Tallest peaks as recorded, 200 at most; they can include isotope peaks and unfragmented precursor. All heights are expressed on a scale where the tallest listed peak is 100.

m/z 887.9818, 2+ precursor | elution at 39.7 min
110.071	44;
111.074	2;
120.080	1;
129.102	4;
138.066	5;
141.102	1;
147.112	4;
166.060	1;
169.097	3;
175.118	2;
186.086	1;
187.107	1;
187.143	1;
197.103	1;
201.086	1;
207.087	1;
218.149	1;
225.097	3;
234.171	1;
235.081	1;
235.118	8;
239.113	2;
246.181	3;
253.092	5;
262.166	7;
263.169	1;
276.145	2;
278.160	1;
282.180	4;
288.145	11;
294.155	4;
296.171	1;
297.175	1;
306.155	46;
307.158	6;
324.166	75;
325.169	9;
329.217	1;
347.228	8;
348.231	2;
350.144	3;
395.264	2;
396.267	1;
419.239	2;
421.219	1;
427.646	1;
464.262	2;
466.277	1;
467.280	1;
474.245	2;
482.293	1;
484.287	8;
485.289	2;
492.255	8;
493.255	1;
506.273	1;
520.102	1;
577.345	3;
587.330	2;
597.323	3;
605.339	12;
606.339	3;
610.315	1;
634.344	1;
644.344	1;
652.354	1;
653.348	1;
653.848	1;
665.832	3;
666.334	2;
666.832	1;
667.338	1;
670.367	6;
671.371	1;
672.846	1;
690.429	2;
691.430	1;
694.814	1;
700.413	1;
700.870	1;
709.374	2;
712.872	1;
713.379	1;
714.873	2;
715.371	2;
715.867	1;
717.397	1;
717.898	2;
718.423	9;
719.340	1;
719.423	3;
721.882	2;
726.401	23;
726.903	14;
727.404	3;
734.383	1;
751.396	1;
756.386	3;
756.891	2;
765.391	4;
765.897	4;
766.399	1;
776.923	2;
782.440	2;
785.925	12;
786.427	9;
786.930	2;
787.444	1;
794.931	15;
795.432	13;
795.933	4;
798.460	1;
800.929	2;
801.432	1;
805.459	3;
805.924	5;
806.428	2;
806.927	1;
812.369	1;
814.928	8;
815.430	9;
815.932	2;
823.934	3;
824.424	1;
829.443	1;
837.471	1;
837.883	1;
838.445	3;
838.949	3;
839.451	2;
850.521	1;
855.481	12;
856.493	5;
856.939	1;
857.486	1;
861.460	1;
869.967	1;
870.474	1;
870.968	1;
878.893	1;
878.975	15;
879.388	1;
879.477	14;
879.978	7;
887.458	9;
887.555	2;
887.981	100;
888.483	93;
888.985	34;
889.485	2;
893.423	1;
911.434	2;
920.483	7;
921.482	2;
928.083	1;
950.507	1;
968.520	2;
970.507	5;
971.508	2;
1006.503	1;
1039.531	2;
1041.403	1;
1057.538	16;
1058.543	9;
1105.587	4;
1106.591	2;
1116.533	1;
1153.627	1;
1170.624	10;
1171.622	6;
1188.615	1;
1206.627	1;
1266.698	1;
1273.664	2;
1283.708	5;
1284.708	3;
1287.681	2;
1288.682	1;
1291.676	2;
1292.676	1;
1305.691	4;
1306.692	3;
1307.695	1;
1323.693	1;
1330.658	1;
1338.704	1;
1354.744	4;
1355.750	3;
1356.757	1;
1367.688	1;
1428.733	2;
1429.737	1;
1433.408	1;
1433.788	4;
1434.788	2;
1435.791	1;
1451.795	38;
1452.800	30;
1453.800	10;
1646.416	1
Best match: VSHPALLSDGKWHTVK (99%)
Chemical formula: C81H127N23O22
Monoisotopic mass: 1773.9526 Da
Mass error: -2.0 ppm
Cleavages seen: 15 of 15
Protein's organism: Homo sapiens
Matched peaks:
imm. H 110.07
imm. H isotope 111.07
y1-H2O 129.10
y1 147.11
b2-H2O 169.10
b2 187.11
internal SH-CO 197.10
internal SH-H2O 207.09
internal SH 225.10
internal HP 235.12
internal HT 239.11
y2 246.18
internal PAL 282.18
a3 296.17
a3 isotope 297.18
b3-H2O 306.16
b3-H2O isotope 307.16
b3 324.17
b3 isotope 325.17
y3-H2O 329.22
y3 347.23
y3 isotope 348.23
internal PALL 395.26
internal PALL isotope 396.27
internal HPAL 419.24
b4 421.22
a5 464.26
y4-H2O 466.28
y4-H2O isotope 467.28
b5-H2O 474.25
internal PALLS 482.29
y4 484.29
y4 isotope 485.29
b5 492.26
b5 isotope 493.26
a6 577.35
b6-H2O 587.33
internal PALLSD 597.32
b6 605.34
b6 isotope 606.34
y5-H2O 652.35
y5 670.37
y5 isotope 671.37
a7 690.43
a7 isotope 691.43
b7-H2O 700.41
b13++ 714.87
b13++ isotope 715.37
b13++ 2nd isotope 715.87
y13-H2O++ 717.40
b7 718.42
b7 isotope 719.42
y13++ 726.40
y13++ isotope 726.90
y13++ 2nd isotope 727.40
b14-H2O++ 756.39
b14-H2O++ isotope 756.89
b14++ 765.39
b14++ isotope 765.90
b14++ 2nd isotope 766.40
y14-H2O++ 785.93
y14-H2O++ isotope 786.43
y14-H2O++ 2nd isotope 786.93
b8-H2O 787.44
y14++ 794.93
y14++ isotope 795.43
y14++ 2nd isotope 795.93
y6 798.46
b8 805.46
b15-H2O++ 805.92
b15-H2O++ isotope 806.43
b15-H2O++ 2nd isotope 806.93
b15++ 814.93
b15++ isotope 815.43
b15++ 2nd isotope 815.93
y15-H2O++ 829.44
y7-H2O 837.47
y15++ 838.45
y15++ isotope 838.95
y15++ 2nd isotope 839.45
y7 855.48
precursor-H2O++ 878.98
precursor-H2O++ isotope 879.48
precursor-H2O++ 2nd isotope 879.98
precursor++ 887.98
precursor++ isotope 888.48
precursor++ 2nd isotope 888.99
precursor++ 3rd isotope 889.49
b9 920.48
b9 isotope 921.48
y8 970.51
y8 isotope 971.51
y9-H2O 1039.53
y9 1057.54
y9 isotope 1058.54
b11 1105.59
b11 isotope 1106.59
y10 1170.62
y10 isotope 1171.62
b12-H2O 1273.66
y11 1283.71
y11 isotope 1284.71
b12 1291.68
b12 isotope 1292.68
y12 1354.74
y12 isotope 1355.75
y12 2nd isotope 1356.76
b13 1428.73
b13 isotope 1429.74
y13-H2O 1433.79
y13-H2O isotope 1434.79
y13-H2O 2nd isotope 1435.79
y13 1451.80
y13 isotope 1452.80
y13 2nd isotope 1453.80

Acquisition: organism=Homo sapiens. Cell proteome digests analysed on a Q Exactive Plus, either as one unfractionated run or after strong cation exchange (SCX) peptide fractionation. Experimental condition: method: strong cation exchange fractionation; extract: strong cation exchange peptide fraction; fraction: SCX fraction X. The enzyme used for digestion was trypsin. These are HCD spectra.